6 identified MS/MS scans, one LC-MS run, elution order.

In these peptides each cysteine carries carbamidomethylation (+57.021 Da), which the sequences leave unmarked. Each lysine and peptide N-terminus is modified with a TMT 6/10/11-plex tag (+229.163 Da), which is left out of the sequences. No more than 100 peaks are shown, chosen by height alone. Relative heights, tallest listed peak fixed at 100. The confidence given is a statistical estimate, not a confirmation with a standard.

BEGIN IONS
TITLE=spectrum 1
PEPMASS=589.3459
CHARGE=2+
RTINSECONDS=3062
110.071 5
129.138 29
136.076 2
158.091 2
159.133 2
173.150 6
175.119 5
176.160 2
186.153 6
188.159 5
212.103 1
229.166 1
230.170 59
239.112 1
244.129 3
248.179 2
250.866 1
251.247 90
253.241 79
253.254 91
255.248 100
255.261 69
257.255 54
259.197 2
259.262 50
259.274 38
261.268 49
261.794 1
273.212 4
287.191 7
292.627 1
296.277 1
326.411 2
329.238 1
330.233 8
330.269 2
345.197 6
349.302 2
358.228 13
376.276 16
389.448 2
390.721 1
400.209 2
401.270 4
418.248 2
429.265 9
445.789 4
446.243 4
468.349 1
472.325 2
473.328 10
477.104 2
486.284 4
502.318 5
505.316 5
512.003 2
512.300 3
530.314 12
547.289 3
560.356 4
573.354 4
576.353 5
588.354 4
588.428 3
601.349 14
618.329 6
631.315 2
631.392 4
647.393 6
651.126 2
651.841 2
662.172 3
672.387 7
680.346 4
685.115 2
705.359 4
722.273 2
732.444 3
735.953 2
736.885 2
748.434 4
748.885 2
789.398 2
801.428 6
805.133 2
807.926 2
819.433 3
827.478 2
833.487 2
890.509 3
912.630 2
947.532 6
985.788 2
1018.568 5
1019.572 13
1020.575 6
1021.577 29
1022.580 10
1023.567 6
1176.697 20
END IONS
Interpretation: DTTASPK [high]
Precursor neutral mass: 1176.677 Da
Stretches of unproven order: none
Fragment annotation: 376.28 y1+, 473.33 y2+, 560.36 y3+, 631.39 y4+, 732.44 y5+, 833.49 y6+, 345.20 b1+, 446.24 b2+, 547.29 b3+, 618.33 b4+, 705.36 b5+, 418.25 a2+, 230.17 whole tag, 129.14 tag reporter
Likely interfering peptide: GAATAAEK (2+, m/z 588.85): 358.23 b2+, 429.27 b3+, 505.32 y2+, 530.31 b4+, 576.35 y3+, 601.35 b5+, 647.39 y4+, 672.39 b6+, 748.43 y5+, 801.43 b7+, 890.51 y7+

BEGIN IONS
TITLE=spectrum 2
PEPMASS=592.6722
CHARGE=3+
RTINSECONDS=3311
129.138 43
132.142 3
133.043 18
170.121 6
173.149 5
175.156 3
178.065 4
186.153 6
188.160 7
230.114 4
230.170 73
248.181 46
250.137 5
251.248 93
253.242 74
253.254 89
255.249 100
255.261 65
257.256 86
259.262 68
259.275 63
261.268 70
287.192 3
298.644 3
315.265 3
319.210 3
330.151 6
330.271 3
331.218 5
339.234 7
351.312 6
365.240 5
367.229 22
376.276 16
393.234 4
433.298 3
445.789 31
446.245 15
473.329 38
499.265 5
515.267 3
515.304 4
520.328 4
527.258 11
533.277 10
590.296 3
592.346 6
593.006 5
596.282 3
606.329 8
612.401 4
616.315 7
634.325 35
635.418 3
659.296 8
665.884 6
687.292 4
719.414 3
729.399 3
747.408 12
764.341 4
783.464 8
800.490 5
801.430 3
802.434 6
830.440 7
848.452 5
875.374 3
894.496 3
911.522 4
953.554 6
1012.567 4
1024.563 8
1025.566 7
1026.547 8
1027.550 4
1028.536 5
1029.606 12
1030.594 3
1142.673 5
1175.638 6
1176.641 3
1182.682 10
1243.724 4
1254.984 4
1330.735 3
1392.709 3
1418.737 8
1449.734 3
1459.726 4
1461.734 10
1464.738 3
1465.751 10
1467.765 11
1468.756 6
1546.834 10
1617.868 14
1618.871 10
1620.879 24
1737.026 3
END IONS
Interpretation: TDSTITQGNRPK [high]
Precursor neutral mass: 1774.995 Da
Stretches of unproven order: G8-R10
Fragment annotation: 376.28 y1+, 473.33 y2+, 800.49 y5+, 1029.61 y7+, 515.30 y7++, 1243.72 y9+, 665.88 y10++, 331.22 b1+, 446.25 b2+, 533.28 b3+, 634.33 b4+, 747.41 b5+, 848.45 b6+, 612.40 y3-NH3+, 783.46 y5-NH3+, 911.52 y6-NH3+, 1012.57 y7-NH3+, 515.27 b3-H2O+, 616.32 b4-H2O+, 729.40 b5-H2O+, 830.44 b6-H2O+, 606.33 a4+, 719.41 a5+, 230.17 whole tag, 129.14 tag reporter

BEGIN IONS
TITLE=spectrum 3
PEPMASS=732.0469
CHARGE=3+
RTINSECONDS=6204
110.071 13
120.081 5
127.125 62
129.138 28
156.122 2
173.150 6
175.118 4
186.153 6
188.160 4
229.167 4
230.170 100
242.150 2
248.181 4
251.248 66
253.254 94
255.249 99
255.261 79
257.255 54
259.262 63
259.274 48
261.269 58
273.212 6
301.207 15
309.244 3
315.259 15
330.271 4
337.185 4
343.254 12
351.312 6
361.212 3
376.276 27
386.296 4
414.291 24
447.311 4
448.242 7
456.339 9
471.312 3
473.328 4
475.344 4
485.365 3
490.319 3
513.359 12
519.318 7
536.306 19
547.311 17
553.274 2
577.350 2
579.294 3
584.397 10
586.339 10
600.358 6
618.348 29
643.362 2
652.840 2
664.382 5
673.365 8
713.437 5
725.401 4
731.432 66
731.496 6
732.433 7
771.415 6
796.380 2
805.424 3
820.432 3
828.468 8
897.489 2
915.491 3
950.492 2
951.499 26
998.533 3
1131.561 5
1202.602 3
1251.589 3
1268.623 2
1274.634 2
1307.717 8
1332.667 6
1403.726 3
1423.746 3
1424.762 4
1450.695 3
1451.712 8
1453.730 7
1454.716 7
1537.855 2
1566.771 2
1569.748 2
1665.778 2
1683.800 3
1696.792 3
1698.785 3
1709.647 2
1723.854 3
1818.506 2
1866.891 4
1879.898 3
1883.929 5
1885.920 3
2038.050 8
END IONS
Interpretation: ILQEDSTDATAFHCK [high]
Precursor neutral mass: 2193.119 Da
Stretches of unproven order: T7-D8, T10-A11
Fragment annotation: 376.28 y1+, 536.31 y2+, 673.37 y3+, 337.19 y3++, 820.43 y4+, 343.25 b1+, 456.34 b2+, 584.40 b3+, 713.44 b4+, 828.47 b5+, 915.49 b6+, 1131.56 b8+, 1202.60 b9+, 897.49 b6-H2O+, 998.53 b7-H2O+, 315.26 a1+, 110.07 imm(H), 120.08 imm(F), 230.17 whole tag, 127.13 tag reporter, 129.14 tag reporter

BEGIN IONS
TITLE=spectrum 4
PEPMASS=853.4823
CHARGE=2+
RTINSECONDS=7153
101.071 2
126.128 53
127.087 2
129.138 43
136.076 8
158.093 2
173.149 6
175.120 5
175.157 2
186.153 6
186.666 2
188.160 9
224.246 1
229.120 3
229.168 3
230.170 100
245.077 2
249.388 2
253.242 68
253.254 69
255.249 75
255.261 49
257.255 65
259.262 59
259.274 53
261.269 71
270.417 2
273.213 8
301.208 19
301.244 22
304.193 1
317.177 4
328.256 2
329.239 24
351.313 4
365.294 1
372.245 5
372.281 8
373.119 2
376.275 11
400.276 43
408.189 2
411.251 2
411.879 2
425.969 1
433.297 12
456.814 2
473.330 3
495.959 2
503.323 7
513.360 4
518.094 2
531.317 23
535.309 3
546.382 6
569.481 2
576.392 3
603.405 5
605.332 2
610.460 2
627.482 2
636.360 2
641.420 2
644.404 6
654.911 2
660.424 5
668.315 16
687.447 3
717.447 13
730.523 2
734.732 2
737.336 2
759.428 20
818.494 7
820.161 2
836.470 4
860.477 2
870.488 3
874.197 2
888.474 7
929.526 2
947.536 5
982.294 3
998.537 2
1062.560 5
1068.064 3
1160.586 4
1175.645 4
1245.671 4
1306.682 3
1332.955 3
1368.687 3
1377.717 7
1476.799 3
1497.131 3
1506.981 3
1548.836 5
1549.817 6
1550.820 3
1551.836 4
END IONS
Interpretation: VAMIDETGGGLGK [very high]
Precursor neutral mass: 1704.950 Da
Stretches of unproven order: none
Fragment annotation: 376.28 y1+, 433.30 y2+, 546.38 y3+, 603.41 y4+, 660.42 y5+, 717.45 y6+, 818.49 y7+, 947.54 y8+, 1062.56 y9+, 1175.65 y10+, 1306.68 y11+, 1377.72 y12+, 329.24 b1+, 400.28 b2+, 531.32 b3+, 644.40 b4+, 759.43 b5+, 888.47 b6+, 1160.59 b10+, 929.53 y8-H2O+, 301.24 a1+, 372.28 a2+, 503.32 a3+, 860.48 a6+, 230.17 whole tag, 126.13 tag reporter, 129.14 tag reporter

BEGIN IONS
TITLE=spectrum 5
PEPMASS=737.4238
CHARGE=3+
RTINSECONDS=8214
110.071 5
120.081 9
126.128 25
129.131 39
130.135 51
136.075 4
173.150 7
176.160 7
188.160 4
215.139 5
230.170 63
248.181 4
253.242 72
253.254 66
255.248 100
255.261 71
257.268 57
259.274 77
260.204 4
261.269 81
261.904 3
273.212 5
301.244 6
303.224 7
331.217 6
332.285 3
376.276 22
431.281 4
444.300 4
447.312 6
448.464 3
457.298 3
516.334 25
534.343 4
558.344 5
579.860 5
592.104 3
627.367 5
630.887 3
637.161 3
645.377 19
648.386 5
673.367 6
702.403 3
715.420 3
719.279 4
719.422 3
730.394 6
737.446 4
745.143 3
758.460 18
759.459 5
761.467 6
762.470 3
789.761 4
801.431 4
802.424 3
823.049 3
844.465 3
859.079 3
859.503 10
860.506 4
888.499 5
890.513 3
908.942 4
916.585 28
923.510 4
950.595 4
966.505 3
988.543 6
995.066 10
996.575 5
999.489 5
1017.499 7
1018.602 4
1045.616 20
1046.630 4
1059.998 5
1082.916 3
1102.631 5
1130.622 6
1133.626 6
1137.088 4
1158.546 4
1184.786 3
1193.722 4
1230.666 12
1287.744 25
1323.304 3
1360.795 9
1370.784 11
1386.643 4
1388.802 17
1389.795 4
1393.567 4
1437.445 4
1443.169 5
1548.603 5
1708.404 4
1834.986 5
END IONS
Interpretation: TLKDELETIEGM[Oxidation]K [high]
Precursor neutral mass: 2209.250 Da
Stretches of unproven order: K3-D4, I9-M12
Fragment annotation: 376.28 y1+, 923.51 y6+, 331.22 b1+, 444.30 b2+, 916.59 b4+, 1045.62 b5+, 579.86 b6++, 1287.74 b7+, 1388.80 b8+, 1834.99 b12+, 516.33 y3-CH4SO+, 645.38 y4-CH4SO+, 758.46 y5-CH4SO+, 859.50 y6-CH4SO+, 1370.78 b8-H2O+, 303.22 a1+, 230.17 whole tag, 126.13 tag reporter, 129.13 tag reporter, 130.14 tag reporter, 759.46 y5-CH4SO+ M+1, 860.51 y6-CH4SO+ M+1, 1389.80 b8+ M+1

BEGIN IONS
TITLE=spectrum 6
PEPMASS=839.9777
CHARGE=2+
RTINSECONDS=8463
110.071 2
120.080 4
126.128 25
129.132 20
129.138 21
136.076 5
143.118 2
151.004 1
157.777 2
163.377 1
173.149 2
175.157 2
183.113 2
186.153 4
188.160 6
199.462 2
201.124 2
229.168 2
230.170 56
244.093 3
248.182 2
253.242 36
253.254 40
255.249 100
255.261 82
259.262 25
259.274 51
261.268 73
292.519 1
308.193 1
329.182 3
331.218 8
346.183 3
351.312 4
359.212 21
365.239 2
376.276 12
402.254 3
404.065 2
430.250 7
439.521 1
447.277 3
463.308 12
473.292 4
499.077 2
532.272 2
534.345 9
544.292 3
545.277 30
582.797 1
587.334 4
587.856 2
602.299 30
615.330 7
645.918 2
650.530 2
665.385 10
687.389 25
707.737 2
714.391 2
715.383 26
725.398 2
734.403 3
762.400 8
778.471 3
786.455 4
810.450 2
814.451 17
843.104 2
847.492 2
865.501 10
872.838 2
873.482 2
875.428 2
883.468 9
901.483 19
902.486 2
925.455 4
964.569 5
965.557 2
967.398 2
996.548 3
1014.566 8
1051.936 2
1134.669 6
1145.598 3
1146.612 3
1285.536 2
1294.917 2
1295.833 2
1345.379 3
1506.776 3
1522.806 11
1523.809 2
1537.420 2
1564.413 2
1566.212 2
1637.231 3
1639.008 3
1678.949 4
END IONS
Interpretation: EADGIVSLMASK [very high]
Precursor neutral mass: 1677.941 Da
Stretches of unproven order: none
Fragment annotation: 376.28 y1+, 463.31 y2+, 534.35 y3+, 665.39 y4+, 778.47 y5+, 865.50 y6+, 964.57 y7+, 1134.67 y9+, 359.21 b1+, 430.25 b2+, 545.28 b3+, 602.30 b4+, 715.38 b5+, 814.45 b6+, 901.48 b7+, 1014.57 b8+, 1145.60 b9+, 847.49 y6-H2O+, 883.47 b7-H2O+, 996.55 b8-H2O+, 331.22 a1+, 402.25 a2+, 687.39 a5+, 786.46 a6+, 1678.95 precursor+, 244.09 internal ADG, 230.17 whole tag, 126.13 tag reporter, 129.13 tag reporter, 129.14 tag reporter, 902.49 b7+ M+1

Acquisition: The sample was sourced from Mytilus galloprovincialis. Protein cleavage by trypsin. Tandem mass spectra were obtained on LTQ Orbitrap Elite.